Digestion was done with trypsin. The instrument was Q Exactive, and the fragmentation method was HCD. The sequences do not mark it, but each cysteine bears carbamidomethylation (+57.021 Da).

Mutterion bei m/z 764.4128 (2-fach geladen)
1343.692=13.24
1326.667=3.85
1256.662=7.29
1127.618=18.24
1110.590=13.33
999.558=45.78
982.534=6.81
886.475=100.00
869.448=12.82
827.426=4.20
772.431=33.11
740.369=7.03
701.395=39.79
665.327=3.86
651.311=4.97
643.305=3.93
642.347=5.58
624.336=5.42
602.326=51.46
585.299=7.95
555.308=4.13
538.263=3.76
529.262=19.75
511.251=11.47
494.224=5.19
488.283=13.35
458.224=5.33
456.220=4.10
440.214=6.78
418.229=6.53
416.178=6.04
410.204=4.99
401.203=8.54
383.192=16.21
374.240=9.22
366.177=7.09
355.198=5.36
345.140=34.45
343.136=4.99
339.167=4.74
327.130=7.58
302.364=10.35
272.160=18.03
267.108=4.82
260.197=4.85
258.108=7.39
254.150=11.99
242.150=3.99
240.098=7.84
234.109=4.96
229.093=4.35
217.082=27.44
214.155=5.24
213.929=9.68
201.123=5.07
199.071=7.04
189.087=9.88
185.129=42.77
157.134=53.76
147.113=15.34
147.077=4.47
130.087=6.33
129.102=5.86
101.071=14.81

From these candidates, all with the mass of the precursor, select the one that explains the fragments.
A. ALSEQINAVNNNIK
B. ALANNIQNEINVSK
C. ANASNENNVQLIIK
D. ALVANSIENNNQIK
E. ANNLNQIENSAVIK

The answer is ALSEQINAVNNNIK, option A. Ion types: b and y; matched: 18 for A, 3 for B, 2 for C, 4 for D and 2 for E.

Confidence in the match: 0.99
Fragment matches: y8 (886.475); a2 (157.134); y5 (602.326); y9 (999.558); b2 (185.129); y6 (701.395); SEQ internal (345.140); y7 (772.431); SE internal (217.082); b5 (529.262); y10 (1127.618); b3 (272.160); b4-H2O (383.192); y1 (147.113); imm(Q) (101.071); y4 (488.283); y10-NH3 (1110.590); y12 (1343.692); y8-NH3 (869.448); b3-H2O (254.150); b5-H2O (511.251); SE-CO internal (189.087); y3 (374.240); b4 (401.203); y5-NH3 (585.299); EQ-H2O internal (240.098); SEQ-H2O internal (327.130); EQ internal (258.108); y11 (1256.662); SE-H2O internal (199.071); y9-NH3 (982.534); y1-NH3 (130.087); y1-H2O (129.102); b6 (642.347); b6-H2O (624.336); LSEQ internal (458.224); QI-CO internal (214.155); LS internal (201.123); NNN internal (343.136); y2 (260.197); NN internal (229.093); b8 (827.426); NNNI internal (456.220); QI internal (242.150); y12-NH3 (1326.667)